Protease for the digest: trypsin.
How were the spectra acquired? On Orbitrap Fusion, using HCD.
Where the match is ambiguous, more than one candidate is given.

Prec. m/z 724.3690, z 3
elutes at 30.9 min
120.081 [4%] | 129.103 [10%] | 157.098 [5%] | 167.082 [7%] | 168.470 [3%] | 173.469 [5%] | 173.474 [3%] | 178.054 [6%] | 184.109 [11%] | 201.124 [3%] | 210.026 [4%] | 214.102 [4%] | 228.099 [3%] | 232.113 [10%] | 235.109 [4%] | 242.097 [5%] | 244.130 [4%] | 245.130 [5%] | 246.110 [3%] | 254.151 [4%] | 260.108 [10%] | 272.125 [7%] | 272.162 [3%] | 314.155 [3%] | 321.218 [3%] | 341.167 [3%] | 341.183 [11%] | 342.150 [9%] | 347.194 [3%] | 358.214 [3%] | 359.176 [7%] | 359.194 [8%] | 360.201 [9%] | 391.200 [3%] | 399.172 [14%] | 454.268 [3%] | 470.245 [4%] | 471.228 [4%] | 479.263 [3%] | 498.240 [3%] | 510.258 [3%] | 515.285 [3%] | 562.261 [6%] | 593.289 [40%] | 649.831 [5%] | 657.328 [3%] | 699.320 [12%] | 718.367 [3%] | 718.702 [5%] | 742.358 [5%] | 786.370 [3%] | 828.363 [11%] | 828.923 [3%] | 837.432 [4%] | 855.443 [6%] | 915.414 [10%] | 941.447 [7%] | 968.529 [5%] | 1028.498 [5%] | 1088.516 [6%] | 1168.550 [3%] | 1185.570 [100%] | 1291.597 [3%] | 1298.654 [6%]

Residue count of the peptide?
Residues: 20.

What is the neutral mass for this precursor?
Applying (m/z − 1.00728) × 3 yields 2170.085 Da.

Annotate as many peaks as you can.
immonium F = 120.081 | internal VG-28 = 129.103 | internal VG = 157.098 | internal SL = 201.124 | internal SAS-18 = 228.099 | a2 = 232.113 | b2-18 = 242.097 | internal GVS = 244.130 | internal PF = 245.130 | internal SAS = 246.110 | internal ASL-18 = 254.151 | b2 = 260.108 | internal ASL = 272.162 | b3-18 = 341.167 | b3-17 = 342.150 | internal IPF = 358.214 | b3 = 359.176 | internal SASL = 359.194 | y3 = 360.201 | b4-17 = 399.172 | y8^2+ = 471.228 | b5-17 = 498.240 | y5 = 562.261 | y10^2+ = 593.289 | y11^2+ = 649.831 | y6 = 699.320 | p-18^3+ = 718.367 | p-17^3+ = 718.702 | b8-18 = 742.358 | y7 = 828.363 | y15^2+ = 828.923 | b9-18 = 855.443 | y8 = 941.447 | b10-18 = 968.529 | y9 = 1088.516 | y10-17 = 1168.550 | y10 = 1185.570 | y11 = 1298.654

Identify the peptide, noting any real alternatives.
{"QMVGVSASLIPFLEHSDANR": "99%"}

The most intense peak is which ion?
Ion: y10. m/z: 1185.570. Corresponds to the last 10 residues (PFLEHSDANR), charge 1+.

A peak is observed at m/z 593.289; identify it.
Ion y10^2+ is the peak at m/z 593.289: the last 10 residues (PFLEHSDANR), charge 2+.

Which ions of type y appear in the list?
y3, y5, y6, y7, y8, y9, y10, y11 and y15.